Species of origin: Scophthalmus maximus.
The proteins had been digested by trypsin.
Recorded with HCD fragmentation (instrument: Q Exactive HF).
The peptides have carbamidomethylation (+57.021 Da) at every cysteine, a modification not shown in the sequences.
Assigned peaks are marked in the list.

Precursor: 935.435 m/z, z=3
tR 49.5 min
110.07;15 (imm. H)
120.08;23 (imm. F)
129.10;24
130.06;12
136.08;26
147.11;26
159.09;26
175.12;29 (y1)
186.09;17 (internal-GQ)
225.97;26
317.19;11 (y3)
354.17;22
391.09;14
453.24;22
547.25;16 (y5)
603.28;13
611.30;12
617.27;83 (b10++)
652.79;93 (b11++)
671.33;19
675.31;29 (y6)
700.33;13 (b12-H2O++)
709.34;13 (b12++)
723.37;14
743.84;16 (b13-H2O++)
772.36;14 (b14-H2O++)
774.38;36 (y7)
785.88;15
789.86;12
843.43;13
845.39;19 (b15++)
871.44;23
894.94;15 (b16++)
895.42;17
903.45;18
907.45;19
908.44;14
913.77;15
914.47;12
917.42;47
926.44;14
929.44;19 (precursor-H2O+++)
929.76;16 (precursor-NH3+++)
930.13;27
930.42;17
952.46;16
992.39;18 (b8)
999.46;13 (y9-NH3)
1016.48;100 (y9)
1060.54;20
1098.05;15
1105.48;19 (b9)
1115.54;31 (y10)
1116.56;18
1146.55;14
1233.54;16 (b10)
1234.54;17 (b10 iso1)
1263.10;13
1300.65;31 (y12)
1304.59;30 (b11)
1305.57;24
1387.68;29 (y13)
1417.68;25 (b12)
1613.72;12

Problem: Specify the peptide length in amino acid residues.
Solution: The peptide is 25 residues long.

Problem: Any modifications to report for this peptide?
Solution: Yes. Modification entry: cyclisation to pyroglutamate on the N-terminus.

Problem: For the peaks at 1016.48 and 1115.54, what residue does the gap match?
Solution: Gap 99.06: valine (V), residue mass 99.07.

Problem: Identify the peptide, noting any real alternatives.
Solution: (-17.03)-QHNTFEHDIQALSGQVNQVQDDAAR
Match confidence: 99%
Could also be: nothing close

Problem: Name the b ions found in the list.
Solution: b8, b9, b10, b11, b12, b15 and b16.

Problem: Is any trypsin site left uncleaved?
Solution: It has none.

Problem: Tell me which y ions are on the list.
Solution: y1, y3, y5, y6, y7, y9, y10, y12 and y13.